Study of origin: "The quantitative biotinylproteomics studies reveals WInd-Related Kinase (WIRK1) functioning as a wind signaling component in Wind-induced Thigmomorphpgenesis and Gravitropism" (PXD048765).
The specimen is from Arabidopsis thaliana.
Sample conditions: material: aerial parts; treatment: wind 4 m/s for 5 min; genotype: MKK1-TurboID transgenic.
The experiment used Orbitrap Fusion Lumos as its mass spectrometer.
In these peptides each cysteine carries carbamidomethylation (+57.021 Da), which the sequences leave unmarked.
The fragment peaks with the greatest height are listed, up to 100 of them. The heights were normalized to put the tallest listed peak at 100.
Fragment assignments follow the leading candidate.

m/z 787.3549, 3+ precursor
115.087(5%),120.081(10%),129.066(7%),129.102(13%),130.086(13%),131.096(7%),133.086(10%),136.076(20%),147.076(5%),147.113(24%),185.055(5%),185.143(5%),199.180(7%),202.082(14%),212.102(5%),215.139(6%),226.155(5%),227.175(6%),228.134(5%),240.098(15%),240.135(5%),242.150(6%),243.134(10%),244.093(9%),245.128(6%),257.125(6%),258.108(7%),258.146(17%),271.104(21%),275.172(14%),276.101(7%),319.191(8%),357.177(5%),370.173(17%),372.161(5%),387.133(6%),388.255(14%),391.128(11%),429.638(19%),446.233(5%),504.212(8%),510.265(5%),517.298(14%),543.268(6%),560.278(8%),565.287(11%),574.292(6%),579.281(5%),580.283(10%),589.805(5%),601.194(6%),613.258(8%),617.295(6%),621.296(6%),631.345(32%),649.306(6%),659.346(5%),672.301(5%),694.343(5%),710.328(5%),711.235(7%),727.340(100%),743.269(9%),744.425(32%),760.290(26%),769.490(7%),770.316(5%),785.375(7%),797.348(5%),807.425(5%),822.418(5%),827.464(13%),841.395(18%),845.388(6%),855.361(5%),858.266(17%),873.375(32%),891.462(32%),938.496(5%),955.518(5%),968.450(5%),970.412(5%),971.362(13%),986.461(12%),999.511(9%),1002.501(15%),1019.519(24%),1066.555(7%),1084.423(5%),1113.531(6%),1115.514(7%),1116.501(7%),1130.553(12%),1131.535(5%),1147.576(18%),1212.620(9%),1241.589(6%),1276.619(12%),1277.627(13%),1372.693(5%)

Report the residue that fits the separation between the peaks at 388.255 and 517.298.
Here the gap is 129.043, a match for glutamate (E) with its residue mass of 129.043.

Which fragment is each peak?
y1 +K = 147.113, y2 +Q = 275.172, y3 +L = 388.255, y4 +E = 517.298, y5 +N = 631.345, y6 +L = 744.425, y7 +M(+15.99) = 891.462, y7++ = 446.233, y8 +Q = 1019.519, y8++ = 510.265, y9 +Q = 1147.576, y9++ = 574.292, y10 +E = 1276.619, b2 +SN = 202.082, b6 = 711.235, b7 +M(+15.99) = 858.266, b8 +L = 971.362, y1-H2O = 129.102, y1-NH3 = 130.086, y2-NH3 = 258.146, y7-CH4SO = 827.464, y8-CH4SO = 955.518, y8-NH3 = 1002.501, y9-NH3 = 1130.553, y9-H2O++ = 565.287, y10-CH4SO = 1212.620, b2-NH3 = 185.055, b3-H3PO4 = 271.104, b4-H3PO4 = 370.173, b6-H3PO4 = 613.258, b7-H3PO4 = 760.290, b8-H3PO4 = 873.375, b9-H3PO4 = 986.461, b10-H3PO4 = 1115.514, int. LL-CO = 199.180, int. LE-CO = 215.139, int. LL = 227.175, int. LN = 228.134, int. EQ-H2O = 240.098, int. LQ = 242.150, int. LE = 243.134, int. DQ = 244.093, int. QQ = 257.125, int. EQ = 258.108, int. QM(+15.99) = 276.101, int. LNE = 357.177, int. DQM(+15.99) = 391.128, int. DQM(+15.99)L = 504.212, b10-H3PO4 isotope = 1116.501, y10 isotope = 1277.627

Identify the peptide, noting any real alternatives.
1. SNS(+79.97)VDQM(+15.99)LLEQQM(+15.99)LNELQK, 98%